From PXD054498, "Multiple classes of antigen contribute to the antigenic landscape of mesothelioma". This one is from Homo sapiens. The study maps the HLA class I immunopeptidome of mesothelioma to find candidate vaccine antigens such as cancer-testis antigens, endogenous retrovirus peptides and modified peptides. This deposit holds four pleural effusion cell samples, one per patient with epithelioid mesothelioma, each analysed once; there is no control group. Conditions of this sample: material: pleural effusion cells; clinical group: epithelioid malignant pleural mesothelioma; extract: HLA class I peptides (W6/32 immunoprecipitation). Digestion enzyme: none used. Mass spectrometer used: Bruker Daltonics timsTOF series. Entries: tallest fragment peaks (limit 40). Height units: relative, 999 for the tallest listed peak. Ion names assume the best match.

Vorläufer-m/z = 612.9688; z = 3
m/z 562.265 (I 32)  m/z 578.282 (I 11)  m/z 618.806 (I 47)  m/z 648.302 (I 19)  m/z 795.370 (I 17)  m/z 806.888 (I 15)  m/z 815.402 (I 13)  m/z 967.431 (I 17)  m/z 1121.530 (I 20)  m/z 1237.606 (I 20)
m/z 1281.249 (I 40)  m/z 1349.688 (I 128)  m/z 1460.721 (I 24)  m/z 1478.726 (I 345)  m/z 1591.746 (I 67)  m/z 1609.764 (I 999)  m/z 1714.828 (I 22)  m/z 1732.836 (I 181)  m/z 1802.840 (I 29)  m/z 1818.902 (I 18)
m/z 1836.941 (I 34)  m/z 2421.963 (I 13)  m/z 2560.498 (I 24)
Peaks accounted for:
648.302 → y6
795.370 → y7
562.265 → y10²⁺
618.806 → y11²⁺
1349.688 → y12
1478.726 → y13
1609.764 → y14
1460.721 → y13-H2O
1591.746 → y14-H2O
Possible peptides:
1. NIMEILRGDFSSANNR (0.99)
Elemental formula: C76H125N25O26S
Monoisotopic mass: 1835.8948 Da
Bonds covered: 7 of 15
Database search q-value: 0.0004
From protein: Fibrinogen alpha chain (FGA, P02671)
Residues: 108-123
Measured neutral mass: 1835.885 Da